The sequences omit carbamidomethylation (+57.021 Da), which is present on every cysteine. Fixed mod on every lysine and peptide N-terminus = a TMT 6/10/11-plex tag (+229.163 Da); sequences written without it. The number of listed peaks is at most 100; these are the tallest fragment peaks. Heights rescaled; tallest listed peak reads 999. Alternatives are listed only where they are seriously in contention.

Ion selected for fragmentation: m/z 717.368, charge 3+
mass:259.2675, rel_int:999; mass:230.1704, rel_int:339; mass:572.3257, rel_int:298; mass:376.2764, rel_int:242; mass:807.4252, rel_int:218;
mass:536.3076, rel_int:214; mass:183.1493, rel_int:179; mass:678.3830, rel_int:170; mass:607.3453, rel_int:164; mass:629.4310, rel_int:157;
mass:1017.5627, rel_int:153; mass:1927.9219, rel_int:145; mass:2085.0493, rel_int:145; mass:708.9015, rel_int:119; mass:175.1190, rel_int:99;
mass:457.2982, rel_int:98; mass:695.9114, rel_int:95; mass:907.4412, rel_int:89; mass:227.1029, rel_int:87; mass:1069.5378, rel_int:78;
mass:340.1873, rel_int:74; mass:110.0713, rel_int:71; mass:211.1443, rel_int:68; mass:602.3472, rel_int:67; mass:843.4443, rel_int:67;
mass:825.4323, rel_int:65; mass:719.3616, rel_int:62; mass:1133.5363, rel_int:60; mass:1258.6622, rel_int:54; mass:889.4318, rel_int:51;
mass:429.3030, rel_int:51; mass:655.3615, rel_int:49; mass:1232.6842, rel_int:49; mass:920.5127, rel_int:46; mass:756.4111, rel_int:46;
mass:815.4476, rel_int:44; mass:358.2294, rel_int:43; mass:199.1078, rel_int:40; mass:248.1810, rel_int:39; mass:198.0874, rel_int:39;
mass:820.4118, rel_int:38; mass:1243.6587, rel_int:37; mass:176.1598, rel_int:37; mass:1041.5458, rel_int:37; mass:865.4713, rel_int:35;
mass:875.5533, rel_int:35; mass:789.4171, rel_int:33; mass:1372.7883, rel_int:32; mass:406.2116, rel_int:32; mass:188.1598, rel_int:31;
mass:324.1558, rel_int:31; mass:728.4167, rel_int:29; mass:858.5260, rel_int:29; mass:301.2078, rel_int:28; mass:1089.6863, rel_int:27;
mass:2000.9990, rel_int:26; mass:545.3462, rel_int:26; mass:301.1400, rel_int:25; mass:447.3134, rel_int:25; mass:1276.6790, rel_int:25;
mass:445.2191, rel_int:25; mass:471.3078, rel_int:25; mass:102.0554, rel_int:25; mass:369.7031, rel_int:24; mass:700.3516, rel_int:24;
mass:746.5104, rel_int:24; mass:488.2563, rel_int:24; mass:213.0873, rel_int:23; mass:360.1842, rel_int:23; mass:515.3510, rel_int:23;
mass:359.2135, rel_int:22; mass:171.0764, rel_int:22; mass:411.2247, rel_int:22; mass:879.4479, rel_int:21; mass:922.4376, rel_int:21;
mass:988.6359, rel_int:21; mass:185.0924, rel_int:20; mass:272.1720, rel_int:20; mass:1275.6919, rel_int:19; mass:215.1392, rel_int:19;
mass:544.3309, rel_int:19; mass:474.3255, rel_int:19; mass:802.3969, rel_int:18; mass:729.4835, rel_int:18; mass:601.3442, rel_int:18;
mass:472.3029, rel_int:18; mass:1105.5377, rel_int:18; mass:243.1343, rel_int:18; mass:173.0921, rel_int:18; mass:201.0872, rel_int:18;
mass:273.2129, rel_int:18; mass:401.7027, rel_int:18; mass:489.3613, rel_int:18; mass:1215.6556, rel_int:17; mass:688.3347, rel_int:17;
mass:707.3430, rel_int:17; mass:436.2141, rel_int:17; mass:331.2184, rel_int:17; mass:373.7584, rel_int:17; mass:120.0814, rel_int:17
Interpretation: AGVDM[Oxidation]TSPEPIEAACK
Reliability: 99%
Mods: oxidation on M5
Molecular formula: C85[13C]8H154N20[15N]2O31S2
Theoretical neutral mass: 2149.0801 Da
Matched intensity: 44%
Source protein: Oligopeptidase PepF (pepF, O31605)
Residues: 636-651
Protein's organism: Bacillus subtilis
Measured neutral mass: 2149.082 Da
Order taken from the database: P8-E9
Peaks accounted for: 230.1704 tag ion; 572.3257 b4+; 376.2764 y1+; 807.4252 y5+; 536.3076 y2+; 678.3830 y4+; 607.3453 y3+; 1017.5627 y7+; 457.2982 b3+; 907.4412 b7+; 1069.5378 b9-CH4SO+; 340.1873 internal EPI; 843.4443 b7-CH4SO+; 719.3616 b5+; 1133.5363 b9+; 889.4318 b7-H2O+; 429.3030 a3+; 655.3615 b5-CH4SO+; 920.5127 y6+; 756.4111 b6-CH4SO+; 358.2294 b2+; 820.4118 b6+; 1243.6587 y9+; 789.4171 y5-H2O+; 324.1558 internal PEP; 301.2078 b1+; 102.0554 imm(E); 411.2247 internal PIEA; 879.4479 a7+; 544.3309 a4+; 802.3969 b6-H2O+; 1105.5377 a9+; 273.2129 a1+

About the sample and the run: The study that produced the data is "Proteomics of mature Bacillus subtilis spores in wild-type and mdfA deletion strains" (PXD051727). Sample source (organism): Bacillus subtilis PY79. The protease used was trypsin. These spectra were measured on Orbitrap Fusion.